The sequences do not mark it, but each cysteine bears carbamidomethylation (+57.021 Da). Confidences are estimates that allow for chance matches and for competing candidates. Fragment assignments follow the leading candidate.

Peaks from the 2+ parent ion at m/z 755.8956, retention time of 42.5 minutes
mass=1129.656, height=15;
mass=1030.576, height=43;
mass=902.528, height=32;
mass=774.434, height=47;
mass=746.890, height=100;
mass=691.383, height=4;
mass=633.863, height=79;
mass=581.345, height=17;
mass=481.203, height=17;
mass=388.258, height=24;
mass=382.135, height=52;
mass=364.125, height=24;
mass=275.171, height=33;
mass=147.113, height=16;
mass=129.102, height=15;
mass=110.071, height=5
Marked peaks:
147.113 y1 +K
275.171 y3 +GA
774.434 y8
902.528 y9 +K
1129.656 y11 +VQ
633.863 y12^2 +H
382.135 b3 +EDH
481.203 b4 +V
129.102 y1-18
364.125 b3-18
746.890 prec-18^2
110.071 H immonium
Possible identities:
#1 EDHVQKGEITVGAK, secure
Modified residues: none; Calculated monoisotopic mass: 1509.7787 Da; Matched intensity: 83%; Backbone bonds with an ion: 7 of 13; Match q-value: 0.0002; Protein match: Phosphoribosylformylglycinamidine synthase (purL, Q88P16); Location: 420-433; Species: Pseudomonas putida

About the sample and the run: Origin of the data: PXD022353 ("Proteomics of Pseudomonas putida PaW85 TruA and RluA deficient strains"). Sample species: Pseudomonas putida KT2440. Sample conditions: strain: PaW85 (KT2440 isogenic); material: whole cells; genotype: truA deletion; medium: M9 glucose + casamino acids; time: mid-log phase. enzyme=trypsin. Instrument used: LTQ Orbitrap XL.